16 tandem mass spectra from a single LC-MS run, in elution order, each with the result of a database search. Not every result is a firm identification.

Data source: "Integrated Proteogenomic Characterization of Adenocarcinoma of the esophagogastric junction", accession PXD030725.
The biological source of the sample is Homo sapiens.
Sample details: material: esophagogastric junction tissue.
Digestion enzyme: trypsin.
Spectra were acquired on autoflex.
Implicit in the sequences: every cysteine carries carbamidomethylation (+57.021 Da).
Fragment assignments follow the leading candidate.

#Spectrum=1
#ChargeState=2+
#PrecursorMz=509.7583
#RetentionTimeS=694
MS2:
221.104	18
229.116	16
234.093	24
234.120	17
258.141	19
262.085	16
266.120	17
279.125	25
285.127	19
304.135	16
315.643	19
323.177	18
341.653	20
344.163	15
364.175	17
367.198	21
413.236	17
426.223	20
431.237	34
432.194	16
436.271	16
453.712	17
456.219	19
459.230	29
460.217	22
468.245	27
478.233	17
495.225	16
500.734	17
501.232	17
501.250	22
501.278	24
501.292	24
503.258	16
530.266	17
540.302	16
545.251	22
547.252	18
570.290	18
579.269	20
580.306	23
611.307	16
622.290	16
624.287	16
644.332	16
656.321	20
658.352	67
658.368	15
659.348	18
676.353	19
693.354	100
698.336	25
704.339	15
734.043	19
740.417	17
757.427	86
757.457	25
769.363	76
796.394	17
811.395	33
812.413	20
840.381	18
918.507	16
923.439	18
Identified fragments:
- 234.093: a_2
- 262.085: b_2
- 431.237: y_3
- 459.230: y_7++
- 460.217: b_4
- 501.250: parent-NH3++
- 658.368: y_5
- 740.417: y_6-NH3
- 757.427: y_6
Proposed peptide: TCVVQHFK
P(correct): 65%
Next best: -

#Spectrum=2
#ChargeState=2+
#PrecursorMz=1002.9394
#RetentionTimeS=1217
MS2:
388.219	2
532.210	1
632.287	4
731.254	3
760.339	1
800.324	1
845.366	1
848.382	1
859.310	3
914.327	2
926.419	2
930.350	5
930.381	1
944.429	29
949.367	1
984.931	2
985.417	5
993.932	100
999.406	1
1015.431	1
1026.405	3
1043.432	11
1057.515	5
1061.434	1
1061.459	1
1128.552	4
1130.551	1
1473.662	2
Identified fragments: no ion series assigned
Proposed peptide: no confident match

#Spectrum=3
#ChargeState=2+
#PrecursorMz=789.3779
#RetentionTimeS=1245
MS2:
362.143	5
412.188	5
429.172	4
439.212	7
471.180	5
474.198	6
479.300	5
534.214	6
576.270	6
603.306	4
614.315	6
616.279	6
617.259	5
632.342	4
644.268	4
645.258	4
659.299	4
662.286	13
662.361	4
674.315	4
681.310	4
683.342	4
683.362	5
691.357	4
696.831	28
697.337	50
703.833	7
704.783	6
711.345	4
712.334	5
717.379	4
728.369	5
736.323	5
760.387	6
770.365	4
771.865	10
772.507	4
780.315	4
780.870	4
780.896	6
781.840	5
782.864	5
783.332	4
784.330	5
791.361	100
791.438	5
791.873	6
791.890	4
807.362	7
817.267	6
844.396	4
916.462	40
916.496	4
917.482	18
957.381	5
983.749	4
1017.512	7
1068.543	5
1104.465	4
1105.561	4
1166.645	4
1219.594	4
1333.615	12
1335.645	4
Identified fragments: no ion series assigned
Proposed peptide: no peptide assigned

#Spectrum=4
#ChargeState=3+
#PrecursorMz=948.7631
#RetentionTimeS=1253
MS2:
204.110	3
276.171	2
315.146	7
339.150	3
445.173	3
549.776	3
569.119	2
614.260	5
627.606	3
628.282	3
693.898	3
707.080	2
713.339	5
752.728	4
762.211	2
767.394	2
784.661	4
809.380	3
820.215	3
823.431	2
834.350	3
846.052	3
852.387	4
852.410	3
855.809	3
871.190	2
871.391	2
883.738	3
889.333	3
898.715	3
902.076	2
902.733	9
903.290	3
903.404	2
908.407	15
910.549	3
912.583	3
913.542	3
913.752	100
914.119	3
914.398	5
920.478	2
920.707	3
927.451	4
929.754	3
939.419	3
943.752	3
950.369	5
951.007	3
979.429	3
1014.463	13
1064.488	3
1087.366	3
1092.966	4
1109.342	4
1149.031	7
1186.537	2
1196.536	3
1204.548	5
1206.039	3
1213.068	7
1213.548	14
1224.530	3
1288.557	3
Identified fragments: no ion series assigned
Proposed peptide: none found

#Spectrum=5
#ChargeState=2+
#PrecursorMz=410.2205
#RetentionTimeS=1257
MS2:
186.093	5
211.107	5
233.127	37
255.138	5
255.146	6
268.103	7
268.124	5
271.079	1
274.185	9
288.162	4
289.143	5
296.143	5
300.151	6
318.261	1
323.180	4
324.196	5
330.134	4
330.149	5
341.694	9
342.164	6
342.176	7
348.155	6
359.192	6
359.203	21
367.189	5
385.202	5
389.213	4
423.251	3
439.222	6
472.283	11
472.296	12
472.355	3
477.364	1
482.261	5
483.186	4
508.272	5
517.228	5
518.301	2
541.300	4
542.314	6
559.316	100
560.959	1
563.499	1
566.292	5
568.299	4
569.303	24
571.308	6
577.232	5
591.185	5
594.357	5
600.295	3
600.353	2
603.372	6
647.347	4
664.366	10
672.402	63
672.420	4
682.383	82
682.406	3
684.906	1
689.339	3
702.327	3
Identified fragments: no ion series assigned
Proposed peptide: no confident match

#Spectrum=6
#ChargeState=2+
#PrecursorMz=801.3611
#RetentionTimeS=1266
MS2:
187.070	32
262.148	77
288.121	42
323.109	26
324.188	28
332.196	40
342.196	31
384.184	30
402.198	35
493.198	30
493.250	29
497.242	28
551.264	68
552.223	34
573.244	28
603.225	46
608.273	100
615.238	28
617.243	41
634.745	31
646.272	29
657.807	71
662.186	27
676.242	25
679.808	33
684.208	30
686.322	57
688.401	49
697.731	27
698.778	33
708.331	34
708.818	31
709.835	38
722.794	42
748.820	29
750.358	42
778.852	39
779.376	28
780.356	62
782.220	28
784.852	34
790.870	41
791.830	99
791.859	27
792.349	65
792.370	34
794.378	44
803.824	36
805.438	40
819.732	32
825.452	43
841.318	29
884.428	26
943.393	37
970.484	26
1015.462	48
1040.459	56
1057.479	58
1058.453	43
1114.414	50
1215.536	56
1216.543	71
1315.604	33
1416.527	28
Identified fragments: no ion series assigned
Proposed peptide: unknown

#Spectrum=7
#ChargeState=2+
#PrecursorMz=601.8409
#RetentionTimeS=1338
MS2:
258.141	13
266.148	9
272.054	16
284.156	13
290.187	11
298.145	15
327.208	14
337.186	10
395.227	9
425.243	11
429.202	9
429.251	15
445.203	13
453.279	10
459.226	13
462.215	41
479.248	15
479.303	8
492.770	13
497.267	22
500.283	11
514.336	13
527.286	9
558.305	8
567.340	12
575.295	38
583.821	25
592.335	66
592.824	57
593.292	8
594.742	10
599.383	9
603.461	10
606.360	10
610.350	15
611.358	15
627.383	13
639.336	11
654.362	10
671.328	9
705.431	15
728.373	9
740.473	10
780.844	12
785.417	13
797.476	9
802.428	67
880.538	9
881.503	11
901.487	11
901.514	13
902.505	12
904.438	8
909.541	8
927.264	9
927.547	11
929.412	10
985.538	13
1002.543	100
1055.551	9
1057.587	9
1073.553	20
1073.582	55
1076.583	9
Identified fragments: no ion series assigned
Proposed peptide: unidentified

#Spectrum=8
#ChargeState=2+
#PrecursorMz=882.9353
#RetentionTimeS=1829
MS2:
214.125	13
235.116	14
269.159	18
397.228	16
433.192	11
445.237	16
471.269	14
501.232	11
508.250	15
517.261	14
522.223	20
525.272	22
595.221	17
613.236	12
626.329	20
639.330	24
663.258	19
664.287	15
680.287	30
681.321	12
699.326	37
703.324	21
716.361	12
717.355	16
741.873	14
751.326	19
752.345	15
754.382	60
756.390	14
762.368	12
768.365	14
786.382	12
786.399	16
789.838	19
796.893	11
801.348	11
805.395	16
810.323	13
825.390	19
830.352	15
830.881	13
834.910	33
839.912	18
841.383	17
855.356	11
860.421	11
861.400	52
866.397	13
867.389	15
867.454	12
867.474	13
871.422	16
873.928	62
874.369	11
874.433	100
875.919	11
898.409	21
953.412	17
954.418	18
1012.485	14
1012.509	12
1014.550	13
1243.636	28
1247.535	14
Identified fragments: no ion series assigned
Proposed peptide: no peptide assigned

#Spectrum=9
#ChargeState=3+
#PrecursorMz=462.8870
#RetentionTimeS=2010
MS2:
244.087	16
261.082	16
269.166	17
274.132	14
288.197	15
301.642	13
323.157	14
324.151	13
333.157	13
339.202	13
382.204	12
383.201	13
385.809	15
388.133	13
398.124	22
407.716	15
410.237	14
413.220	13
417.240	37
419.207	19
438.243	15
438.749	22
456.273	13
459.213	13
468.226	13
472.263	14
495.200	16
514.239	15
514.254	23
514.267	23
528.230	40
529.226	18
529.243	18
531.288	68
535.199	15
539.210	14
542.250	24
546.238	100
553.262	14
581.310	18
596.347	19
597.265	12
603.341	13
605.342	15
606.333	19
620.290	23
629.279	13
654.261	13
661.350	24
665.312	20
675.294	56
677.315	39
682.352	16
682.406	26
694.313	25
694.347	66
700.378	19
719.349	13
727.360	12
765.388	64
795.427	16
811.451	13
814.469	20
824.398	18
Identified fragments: no ion series assigned
Proposed peptide: no confident match

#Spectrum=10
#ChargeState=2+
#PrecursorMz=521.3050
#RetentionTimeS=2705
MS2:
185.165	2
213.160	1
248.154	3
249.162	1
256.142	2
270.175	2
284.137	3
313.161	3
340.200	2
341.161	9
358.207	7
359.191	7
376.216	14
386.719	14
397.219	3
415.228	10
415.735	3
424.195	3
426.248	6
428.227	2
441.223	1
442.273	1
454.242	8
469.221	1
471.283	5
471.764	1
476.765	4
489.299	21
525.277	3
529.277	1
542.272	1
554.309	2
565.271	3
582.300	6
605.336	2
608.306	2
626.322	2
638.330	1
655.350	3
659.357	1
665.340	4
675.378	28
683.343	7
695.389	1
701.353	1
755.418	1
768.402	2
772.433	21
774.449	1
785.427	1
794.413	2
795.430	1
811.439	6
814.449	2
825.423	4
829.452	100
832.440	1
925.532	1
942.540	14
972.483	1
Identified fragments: no ion series assigned
Proposed peptide: unassigned

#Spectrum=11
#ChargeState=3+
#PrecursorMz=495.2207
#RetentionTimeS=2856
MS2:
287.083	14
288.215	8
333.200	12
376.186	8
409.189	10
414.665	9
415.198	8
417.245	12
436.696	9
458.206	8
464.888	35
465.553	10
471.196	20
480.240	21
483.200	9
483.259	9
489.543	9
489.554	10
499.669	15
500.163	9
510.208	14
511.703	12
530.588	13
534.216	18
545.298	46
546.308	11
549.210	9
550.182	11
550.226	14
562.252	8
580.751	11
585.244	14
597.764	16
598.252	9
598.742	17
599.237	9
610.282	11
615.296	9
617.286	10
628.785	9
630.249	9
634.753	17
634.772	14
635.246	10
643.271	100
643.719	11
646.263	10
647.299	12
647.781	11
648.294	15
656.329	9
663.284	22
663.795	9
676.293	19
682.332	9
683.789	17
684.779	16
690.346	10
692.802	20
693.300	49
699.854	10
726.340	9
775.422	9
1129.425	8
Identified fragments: no ion series assigned
Proposed peptide: unknown

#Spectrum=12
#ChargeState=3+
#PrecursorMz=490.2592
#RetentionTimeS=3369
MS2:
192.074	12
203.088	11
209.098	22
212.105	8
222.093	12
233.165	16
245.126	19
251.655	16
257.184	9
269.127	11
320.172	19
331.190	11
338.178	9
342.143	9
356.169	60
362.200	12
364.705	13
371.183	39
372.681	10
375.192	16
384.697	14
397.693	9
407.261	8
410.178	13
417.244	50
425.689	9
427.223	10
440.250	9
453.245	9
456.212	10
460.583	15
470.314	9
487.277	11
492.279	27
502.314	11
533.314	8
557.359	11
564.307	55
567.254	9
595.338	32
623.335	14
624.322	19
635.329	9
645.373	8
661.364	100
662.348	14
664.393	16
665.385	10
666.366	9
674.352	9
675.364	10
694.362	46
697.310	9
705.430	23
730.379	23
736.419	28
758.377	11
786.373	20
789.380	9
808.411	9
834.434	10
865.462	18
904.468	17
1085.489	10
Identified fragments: no ion series assigned
Proposed peptide: unassigned

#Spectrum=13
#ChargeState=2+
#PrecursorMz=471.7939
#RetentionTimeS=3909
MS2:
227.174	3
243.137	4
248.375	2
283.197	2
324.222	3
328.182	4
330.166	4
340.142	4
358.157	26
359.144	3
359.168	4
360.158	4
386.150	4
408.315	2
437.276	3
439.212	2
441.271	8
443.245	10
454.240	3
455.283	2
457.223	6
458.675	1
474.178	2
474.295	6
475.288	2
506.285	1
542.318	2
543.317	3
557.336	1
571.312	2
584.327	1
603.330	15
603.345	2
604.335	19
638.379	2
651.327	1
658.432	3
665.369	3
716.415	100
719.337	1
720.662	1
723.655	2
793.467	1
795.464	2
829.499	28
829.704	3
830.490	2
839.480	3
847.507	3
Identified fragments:
- 227.174: b_2
- 328.182: int(DLV)
- 358.157: int(LED)
- 584.327: b_5
- 603.330: y_5
- 716.415: y_6
- 829.499: y_7
Proposed peptide: LLLEDLVK
P(correct): 90%
Next best: -
Calculated monoisotopic mass: 941.5797 Da
Intensity explained: 56%

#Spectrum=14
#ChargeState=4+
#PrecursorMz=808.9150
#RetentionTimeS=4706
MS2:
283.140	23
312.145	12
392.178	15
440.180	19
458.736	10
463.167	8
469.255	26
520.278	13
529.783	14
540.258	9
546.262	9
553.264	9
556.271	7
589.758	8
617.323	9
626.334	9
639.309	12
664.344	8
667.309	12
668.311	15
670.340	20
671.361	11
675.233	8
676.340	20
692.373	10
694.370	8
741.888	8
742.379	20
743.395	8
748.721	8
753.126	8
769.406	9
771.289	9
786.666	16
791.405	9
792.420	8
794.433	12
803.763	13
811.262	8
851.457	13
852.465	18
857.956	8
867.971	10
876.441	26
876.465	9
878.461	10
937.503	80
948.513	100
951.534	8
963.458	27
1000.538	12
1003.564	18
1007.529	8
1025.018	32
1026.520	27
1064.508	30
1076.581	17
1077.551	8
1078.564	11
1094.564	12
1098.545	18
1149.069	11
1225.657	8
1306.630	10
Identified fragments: no ion series assigned
Proposed peptide: no confident match

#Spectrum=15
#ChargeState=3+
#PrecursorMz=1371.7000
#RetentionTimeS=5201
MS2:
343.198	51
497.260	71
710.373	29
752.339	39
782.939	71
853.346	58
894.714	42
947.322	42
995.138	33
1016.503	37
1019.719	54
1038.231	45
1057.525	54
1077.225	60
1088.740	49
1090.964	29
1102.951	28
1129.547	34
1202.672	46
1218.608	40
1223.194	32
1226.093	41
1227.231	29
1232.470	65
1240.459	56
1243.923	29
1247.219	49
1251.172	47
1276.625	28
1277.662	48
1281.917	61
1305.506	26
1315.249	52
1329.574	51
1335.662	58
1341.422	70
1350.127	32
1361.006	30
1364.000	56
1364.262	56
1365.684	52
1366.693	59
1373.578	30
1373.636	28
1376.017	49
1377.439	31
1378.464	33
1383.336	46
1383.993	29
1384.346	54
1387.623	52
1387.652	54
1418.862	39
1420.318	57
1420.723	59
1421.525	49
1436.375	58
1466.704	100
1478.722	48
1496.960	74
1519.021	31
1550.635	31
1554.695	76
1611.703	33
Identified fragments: no ion series assigned
Proposed peptide: unidentified

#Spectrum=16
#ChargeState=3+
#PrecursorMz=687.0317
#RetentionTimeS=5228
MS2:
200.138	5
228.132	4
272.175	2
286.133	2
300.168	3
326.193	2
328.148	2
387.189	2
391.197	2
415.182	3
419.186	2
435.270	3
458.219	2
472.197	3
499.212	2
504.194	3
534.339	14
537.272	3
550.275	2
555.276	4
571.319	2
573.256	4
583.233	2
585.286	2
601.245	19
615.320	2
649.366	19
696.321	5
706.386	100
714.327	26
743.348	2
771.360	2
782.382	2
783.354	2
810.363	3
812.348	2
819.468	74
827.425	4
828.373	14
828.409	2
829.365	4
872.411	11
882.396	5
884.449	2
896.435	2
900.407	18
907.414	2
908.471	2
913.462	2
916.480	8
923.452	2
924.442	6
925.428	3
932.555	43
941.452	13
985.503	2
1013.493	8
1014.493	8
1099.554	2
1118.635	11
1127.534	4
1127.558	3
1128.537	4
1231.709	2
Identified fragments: no ion series assigned
Proposed peptide: no reliable match